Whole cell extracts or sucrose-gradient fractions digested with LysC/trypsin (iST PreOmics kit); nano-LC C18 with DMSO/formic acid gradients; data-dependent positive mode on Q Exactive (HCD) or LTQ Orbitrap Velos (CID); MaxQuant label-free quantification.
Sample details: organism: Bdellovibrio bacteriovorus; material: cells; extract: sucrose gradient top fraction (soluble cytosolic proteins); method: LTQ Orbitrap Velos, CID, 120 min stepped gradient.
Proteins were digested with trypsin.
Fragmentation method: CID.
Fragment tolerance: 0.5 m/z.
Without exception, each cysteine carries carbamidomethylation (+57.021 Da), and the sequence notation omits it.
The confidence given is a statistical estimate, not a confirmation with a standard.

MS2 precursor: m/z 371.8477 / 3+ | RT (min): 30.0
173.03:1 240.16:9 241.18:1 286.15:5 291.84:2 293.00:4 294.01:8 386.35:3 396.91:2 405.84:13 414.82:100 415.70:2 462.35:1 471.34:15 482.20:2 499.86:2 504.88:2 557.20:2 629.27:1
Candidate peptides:
  DGIGTHTAADR - 90%
Modifications: none; Chemical formula: C44H72N16O18; Monoisotopic mass: 1112.5210 Da; Error: +0.2 ppm; Intensity explained: 78%; Protein: Leucine dehydrogenase (B9G79_08965, A0A1Z3N8C0); Protein positions: 333-343; Order not fixed by the main ion series: D1-G2, T5-R11
Assigned peaks:
286.15  b(3)
386.35  y(7)++
405.84  y(8)-H2O++
414.82  y(8)++
471.34  y(9)++